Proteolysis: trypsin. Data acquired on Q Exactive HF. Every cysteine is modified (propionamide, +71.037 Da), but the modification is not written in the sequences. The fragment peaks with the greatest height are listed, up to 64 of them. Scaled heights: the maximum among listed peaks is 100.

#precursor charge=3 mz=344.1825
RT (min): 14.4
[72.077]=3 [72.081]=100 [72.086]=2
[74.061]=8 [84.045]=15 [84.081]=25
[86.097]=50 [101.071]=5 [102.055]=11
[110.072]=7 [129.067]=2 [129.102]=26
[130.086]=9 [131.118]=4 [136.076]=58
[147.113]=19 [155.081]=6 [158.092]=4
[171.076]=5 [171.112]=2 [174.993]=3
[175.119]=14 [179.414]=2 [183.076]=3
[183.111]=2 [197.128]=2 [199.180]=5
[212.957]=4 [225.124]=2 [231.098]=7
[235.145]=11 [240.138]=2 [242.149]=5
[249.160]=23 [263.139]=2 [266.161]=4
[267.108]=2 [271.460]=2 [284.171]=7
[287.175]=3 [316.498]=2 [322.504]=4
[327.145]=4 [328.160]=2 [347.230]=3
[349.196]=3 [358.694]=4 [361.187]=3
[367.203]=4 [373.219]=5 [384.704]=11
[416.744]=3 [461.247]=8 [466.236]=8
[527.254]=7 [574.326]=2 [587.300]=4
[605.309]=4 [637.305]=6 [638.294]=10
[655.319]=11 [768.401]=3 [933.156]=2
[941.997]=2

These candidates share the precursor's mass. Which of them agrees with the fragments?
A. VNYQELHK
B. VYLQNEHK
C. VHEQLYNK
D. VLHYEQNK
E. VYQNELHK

Chosen: B (VYLQNEHK). Looking at matched b and y ions, we get 4 for A, 10 for B, 3 for C, 3 for D and 7 for E.

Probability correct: 99%
Marked peaks:
m/z 72.081: imm V
m/z 74.061: y1^2
m/z 84.045: imm E-H2O
m/z 84.081: imm K-NH3
m/z 86.097: imm L/I
m/z 101.071: imm Q
m/z 102.055: imm E
m/z 110.072: imm H
m/z 129.102: y1-H2O
m/z 130.086: y1-NH3
m/z 136.076: imm Y
m/z 147.113: y1
m/z 235.145: a2
m/z 242.149: int LQ
m/z 263.139: b2
m/z 266.161: y2-H2O
m/z 267.108: int EH
m/z 284.171: y2
m/z 328.160: y5^2
m/z 384.704: y6^2
m/z 466.236: y7^2
m/z 527.254: y4
m/z 637.305: y5-H2O
m/z 638.294: y5-NH3
m/z 655.319: y5
m/z 768.401: y6